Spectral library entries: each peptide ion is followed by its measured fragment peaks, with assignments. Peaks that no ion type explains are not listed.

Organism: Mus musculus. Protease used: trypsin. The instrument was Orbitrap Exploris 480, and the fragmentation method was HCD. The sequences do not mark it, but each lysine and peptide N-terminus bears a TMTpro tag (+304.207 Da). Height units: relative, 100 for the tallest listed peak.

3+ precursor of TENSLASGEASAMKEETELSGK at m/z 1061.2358
305.216[58] intact tag
378.269[9] a1+
406.265[43] b1+
451.323[46] y1+
507.313[8] a2+
508.345[67] y2+
535.309[45] b2+
595.378[100] y3+
621.357[7] a3+
649.352[47] b3+
708.392[15] a4+
708.462[58] y4+
718.376[10] b4-H2O+
736.385[73] b4+
814.978[17] y9++
821.475[20] a5+
831.459[17] b5-H2O+
837.507[36] y5+
849.470[82] b5+
880.498[15] y10++
892.514[7] a6+
916.018[11] y11++
920.507[81] b6+
938.555[50] y6+
959.534[11] y12++
960.034[17] y12++ isotope
979.542[10] a7+
993.534[16] b14++
994.035[26] b14++ isotope
1007.540[44] b7+
1055.234[9] parent-H2O+++
1055.567[31] parent-NH3+++
1058.053[14] b15++
1058.558[25] b15++ isotope
1064.562[18] b8+
1067.600[36] y7+
1088.083[9] y15++
1088.586[18] y15++ isotope
1122.577[20] b16++
1123.079[32] y16-NH3++
1131.601[15] y16++
1165.611[13] a9+
1167.119[11] y17++
1167.620[18] y17++ isotope
1193.606[45] b9+
1196.642[38] y8+
1229.115[10] b18-NH3++
1237.622[24] b18++
1264.644[30] b10+
1294.166[9] b19++
1294.669[24] b19++ isotope
1351.674[20] b11+
1422.715[17] b12+
1553.755[15] b13+
1628.948[15] y9+
Est. probability: 99%

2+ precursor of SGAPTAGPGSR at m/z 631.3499
158.093[17] y1-NH3+
175.120[76] y1+
242.115[10] int. PGS
245.127[13] y2-NH3+
302.148[10] y3-NH3+
305.216[23] intact tag
392.249[36] b1+
399.202[61] y4-NH3+
416.228[25] y4+
449.271[27] b2+
456.225[43] y5-NH3+
473.250[44] y5+
492.315[39] a3+
520.309[100] b3+
527.262[11] y6-NH3+
544.287[31] y6+
622.343[20] parent-H2O++
690.415[12] a5+
718.411[44] b5+
725.363[36] y8-NH3+
742.389[83] y8+
761.452[12] a6+
789.448[26] b6+
813.426[15] y9+
846.470[37] b7+
870.447[34] y10+
Est. probability: 99%

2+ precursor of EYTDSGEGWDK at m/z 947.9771
136.077[3] imm Y
159.093[3] imm W
305.217[39] intact tag
406.265[16] a1+
434.261[86] b1+
451.324[100] y1+
548.341[2] y2-H2O+
566.352[42] y2+
569.330[12] a2+
597.325[35] b2+
670.378[5] a3+
698.374[22] b3+
752.432[18] y3+
795.394[3] b4-H2O+
809.454[53] y4+
813.402[76] b4+
872.438[5] a5+
900.434[23] b5+
920.487[6] y5-H2O+
938.497[11] y5+
938.974[5] parent-H2O++
957.457[19] b6+
995.519[22] y6+
1058.503[12] a7+
1064.542[4] y7-H2O+
1068.495[3] b7-H2O+
1082.552[54] y7+
1086.500[36] b7+
1125.509[2] b8-H2O+
1143.522[32] b8+
1180.564[3] y8-NH3+
1197.582[15] y8+
1298.628[15] y9+
1301.612[18] a9+
1329.601[12] b9+
1426.621[6] b10-H2O+
1443.687[3] y10-H2O+
1444.630[42] b10+
1461.693[17] y10+
Est. probability: 99%